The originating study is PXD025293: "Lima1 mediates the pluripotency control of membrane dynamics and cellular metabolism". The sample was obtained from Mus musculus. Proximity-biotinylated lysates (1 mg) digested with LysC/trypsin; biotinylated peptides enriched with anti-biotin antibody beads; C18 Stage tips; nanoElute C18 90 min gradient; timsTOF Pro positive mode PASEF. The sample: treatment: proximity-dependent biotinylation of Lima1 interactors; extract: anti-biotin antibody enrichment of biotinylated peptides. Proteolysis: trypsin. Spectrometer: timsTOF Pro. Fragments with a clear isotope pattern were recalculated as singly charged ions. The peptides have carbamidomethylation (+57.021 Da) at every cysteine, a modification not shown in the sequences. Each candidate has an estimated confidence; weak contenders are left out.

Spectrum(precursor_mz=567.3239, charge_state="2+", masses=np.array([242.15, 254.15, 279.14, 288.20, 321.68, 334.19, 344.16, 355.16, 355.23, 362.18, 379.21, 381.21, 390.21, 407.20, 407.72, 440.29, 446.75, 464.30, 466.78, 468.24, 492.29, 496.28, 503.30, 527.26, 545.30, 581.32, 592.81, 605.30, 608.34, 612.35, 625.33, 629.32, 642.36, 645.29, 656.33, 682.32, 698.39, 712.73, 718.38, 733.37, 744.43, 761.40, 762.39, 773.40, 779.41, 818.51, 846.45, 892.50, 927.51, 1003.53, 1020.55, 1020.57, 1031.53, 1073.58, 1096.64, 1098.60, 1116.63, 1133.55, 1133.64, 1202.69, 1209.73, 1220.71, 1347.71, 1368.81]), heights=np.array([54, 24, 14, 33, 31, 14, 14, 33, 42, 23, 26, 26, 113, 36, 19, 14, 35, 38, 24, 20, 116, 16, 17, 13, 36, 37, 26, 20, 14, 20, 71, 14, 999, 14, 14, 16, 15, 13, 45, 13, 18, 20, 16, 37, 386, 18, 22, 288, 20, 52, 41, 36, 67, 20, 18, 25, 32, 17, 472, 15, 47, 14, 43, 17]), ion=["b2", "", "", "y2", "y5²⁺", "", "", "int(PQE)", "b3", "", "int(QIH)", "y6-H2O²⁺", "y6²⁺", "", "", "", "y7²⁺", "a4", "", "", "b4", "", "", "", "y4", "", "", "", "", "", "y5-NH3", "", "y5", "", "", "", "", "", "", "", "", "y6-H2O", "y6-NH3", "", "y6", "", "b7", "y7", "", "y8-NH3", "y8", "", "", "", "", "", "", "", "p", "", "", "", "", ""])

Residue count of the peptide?
9 residues.

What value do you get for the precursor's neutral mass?
Take the m/z, subtract 1.00728, multiply what remains by 2, and you get 1132.633 Da.

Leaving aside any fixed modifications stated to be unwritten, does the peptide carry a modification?
The answer is no.

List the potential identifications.
LQIHPQELR, probability 99%

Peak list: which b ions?
b2, b3, b4 and b7.

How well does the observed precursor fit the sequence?
Calc. m/z 567.3249, error -1.8 ppm.

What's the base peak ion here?
The peak at m/z 642.36 is assigned to y5, which represents the last 5 residues (PQELR), charge 1+.

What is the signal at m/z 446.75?
m/z 446.75 is due to y7²⁺, that is, the last 7 residues (IHPQELR), charge 2+.